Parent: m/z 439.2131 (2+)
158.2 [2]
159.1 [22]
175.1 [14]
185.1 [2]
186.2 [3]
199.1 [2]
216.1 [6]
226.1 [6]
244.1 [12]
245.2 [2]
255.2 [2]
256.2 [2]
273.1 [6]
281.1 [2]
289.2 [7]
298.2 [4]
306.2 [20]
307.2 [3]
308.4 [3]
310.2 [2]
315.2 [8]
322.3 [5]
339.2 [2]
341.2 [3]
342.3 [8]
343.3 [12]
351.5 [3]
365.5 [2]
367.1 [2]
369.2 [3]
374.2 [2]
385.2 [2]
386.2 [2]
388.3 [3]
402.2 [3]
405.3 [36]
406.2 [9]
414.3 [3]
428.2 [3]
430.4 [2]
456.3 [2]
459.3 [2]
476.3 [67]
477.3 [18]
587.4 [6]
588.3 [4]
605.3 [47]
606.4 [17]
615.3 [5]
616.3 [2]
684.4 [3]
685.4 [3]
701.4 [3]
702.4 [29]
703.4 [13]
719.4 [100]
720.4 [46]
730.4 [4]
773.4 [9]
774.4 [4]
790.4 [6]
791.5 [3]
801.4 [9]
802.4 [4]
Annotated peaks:
- 175.1: y1+
- 306.2: y2+
- 405.3: y3+
- 476.3: y4+
- 605.3: y5+
- 719.4: y6+
- 790.4: y7+
- 159.1: b2+
- 273.1: b3+
- 402.2: b4+
- 703.4: b7+
- 158.2: y1-NH3+
- 289.2: y2-NH3+
- 388.3: y3-NH3+
- 459.3: y4-NH3+
- 587.4: y5-H2O+
- 701.4: y6-H2O+
- 702.4: y6-NH3+
- 773.4: y7-NH3+
- 255.2: b3-H2O+
- 385.2: b4-NH3+
- 456.3: b5-NH3+
- 685.4: b7-H2O+
- 406.2: y3+ isotope
- 477.3: y4+ isotope
- 606.4: y5+ isotope
- 720.4: y6+ isotope
- 774.4: y7-NH3+ isotope
- 791.5: y7+ isotope
Call: SANEAVMR - almost certain
Mass error: -0.8 ppm; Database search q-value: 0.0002; Measured neutral mass: 876.412 Da; Residues whose order the peaks leave open: none

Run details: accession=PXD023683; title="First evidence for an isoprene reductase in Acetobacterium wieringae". Proteolytic enzyme: trypsin. Acquisition: HCD on Orbitrap Fusion Lumos. Fragments were measured at unit resolution, so match them within 0.5 m/z.